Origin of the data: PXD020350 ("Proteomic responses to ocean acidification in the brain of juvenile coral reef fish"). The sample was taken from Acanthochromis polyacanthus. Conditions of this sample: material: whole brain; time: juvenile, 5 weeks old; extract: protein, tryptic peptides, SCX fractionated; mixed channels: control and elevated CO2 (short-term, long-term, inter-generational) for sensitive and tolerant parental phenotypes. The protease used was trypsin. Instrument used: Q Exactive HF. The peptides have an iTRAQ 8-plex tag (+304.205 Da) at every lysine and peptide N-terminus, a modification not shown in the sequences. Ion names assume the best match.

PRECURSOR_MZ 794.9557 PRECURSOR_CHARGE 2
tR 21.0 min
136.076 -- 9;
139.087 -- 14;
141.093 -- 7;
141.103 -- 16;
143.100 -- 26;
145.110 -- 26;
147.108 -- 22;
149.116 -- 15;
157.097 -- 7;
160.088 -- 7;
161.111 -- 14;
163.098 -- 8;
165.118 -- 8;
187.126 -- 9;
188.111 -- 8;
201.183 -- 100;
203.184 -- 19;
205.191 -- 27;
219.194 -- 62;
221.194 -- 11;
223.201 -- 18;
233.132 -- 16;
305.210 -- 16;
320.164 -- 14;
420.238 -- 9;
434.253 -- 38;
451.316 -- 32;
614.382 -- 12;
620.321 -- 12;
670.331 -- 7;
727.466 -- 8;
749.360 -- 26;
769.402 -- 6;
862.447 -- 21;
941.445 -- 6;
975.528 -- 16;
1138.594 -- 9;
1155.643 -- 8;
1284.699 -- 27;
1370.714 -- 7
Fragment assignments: {"immonium Y": 136.08, "tag ion": 305.21, "b1": 434.25, "y1": 451.32, "y2": 614.38, "b3": 620.32, "y3": 727.47, "b4": 749.36, "b5": 862.45, "b6": 975.53, "b7": 1138.59, "y7": 1155.64}
Call: EGEEILYK (confidence 0.99)
PTMs: only the fixed ones
Monoisotopic mass: 1587.8969 Da
Precursor error: -0.1 ppm
Cleavages seen: 6 of 7
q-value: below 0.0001
Protein: Cytoplasmic dynein 1 heavy chain 1 (A0A3Q1GM75)
Position in protein: 1672-1679
Measured neutral mass: 1587.897 Da